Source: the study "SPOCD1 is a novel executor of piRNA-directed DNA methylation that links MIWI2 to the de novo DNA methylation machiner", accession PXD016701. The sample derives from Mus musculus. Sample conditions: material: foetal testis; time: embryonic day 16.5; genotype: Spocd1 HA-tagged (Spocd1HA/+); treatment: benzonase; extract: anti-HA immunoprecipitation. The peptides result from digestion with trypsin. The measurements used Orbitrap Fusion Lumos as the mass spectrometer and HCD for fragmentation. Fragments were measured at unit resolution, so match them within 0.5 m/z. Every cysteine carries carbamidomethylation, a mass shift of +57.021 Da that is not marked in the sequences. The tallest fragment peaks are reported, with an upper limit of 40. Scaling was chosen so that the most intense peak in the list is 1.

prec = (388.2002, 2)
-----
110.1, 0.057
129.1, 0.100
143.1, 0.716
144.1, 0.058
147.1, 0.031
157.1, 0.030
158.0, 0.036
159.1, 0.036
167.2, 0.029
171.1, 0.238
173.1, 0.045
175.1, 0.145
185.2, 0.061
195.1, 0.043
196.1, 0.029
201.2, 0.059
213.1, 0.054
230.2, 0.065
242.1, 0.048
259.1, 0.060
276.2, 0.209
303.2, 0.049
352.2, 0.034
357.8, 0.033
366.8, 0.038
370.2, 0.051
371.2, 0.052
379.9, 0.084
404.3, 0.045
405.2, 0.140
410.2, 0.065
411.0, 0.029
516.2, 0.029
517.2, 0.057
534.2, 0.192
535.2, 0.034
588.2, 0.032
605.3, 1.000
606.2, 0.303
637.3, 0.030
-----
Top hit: AVAEETR
ID confidence: 99%
Chemical formula: C31H54N10O13
Precursor error: -1.7 ppm
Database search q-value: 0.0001
Neutral mass: 774.386 Da
Order not fixed by the main ion series: A1-V2
Peak identities:
y5: 605.3
a2: 143.1
y5 isotope: 606.2
b2: 171.1
y2: 276.2
y4: 534.2
y1: 175.1
y3: 405.2
y4-NH3: 517.2
b4: 371.2
b3: 242.1
y1-NH3: 158.0
y4 isotope: 535.2
y5-NH3: 588.2
y1-H2O: 157.1
y4-H2O: 516.2